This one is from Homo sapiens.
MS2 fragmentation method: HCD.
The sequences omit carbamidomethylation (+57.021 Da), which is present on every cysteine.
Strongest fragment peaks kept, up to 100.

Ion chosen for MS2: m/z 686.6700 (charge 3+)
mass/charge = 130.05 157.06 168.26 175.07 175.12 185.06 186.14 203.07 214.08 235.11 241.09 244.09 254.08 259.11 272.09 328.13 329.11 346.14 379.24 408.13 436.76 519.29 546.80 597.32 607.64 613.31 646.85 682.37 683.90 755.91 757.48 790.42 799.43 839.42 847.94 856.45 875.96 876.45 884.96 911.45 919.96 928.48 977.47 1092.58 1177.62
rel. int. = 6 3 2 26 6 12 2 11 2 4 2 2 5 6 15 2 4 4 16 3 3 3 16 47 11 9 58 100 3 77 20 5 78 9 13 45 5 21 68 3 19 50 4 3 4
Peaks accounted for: 175.07 [a(2)] | 175.12 [y(1)] | 185.06 [b(2)-H2O] | 203.07 [b(2)] | 235.11 [internal-SF] | 241.09 [internal-SGN-H2O] | 259.11 [internal-SGN] | 272.09 [b(3)-H2O] | 329.11 [b(4)-H2O] | 346.14 [internal-SSGN] | 379.24 [y(6)(2+)] | 436.76 [y(7)(2+)] | 546.80 [y(9)(2+)] | 597.32 [y(10)(2+)] | 646.85 [y(11)(2+)] | 682.37 [y(12)(2+)] | 755.91 [y(13)(2+)] | 757.48 [y(6)] | 790.42 [y(14)-H2O(2+)] | 799.43 [y(14)(2+)] | 847.94 [y(15)-NH3(2+)] | 856.45 [y(15)(2+)] | 875.96 [y(16)-H2O(2+)] | 876.45 [y(16)-NH3(2+)] | 884.96 [y(16)(2+)] | 919.96 [y(17)-NH3(2+)] | 928.48 [y(17)(2+)] | 1092.58 [y(9)]
Likeliest peptide: DSSGNSFAVTGYDLAEIRR [0.99]
PTMs: none
Theoretical neutral mass: 2056.9814 Da
Mass error: +3.3 ppm
Share of listed intensity explained: 91%
Bond coverage: 12 of 18
Source protein: WD repeat-containing protein 54 (WDR54, Q9H977)
Taxon: Homo sapiens
Observed mass: 2056.988 Da
Order not fixed by the main ion series: D1-S2, G11-Y12, L14-R18